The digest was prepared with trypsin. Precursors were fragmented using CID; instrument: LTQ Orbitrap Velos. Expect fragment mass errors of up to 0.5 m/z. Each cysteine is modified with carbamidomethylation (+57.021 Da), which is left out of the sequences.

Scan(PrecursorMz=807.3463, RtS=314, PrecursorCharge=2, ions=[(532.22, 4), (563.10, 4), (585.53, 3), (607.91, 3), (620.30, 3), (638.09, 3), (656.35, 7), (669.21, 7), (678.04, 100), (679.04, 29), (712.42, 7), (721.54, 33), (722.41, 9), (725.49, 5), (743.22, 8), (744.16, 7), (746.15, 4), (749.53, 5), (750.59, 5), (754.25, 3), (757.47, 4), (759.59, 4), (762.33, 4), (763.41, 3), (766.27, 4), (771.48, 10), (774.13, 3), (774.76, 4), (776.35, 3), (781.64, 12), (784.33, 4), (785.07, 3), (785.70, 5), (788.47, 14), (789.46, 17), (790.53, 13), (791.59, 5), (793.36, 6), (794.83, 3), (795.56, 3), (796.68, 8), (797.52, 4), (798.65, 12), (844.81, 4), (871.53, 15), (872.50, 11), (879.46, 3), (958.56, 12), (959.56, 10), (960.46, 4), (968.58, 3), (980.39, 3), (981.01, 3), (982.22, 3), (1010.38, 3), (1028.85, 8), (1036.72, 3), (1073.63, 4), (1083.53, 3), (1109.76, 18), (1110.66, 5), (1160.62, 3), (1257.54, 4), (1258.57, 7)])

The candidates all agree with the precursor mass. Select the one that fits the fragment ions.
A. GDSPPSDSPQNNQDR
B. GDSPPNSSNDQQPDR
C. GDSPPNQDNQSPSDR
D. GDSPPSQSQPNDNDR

Chosen: A (GDSPPSDSPQNNQDR).

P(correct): 0.99
Ion assignments:
532.22  y(4)
656.35  b(7)
678.04  y(12)++
721.54  y(13)++
725.49  b(8)-H2O
743.22  b(8)
757.47  y(6)-NH3
798.65  precursor-H2O++
871.53  y(7)
958.56  y(8)
968.58  b(10)
1073.63  y(9)
1160.62  y(10)
1257.54  y(11)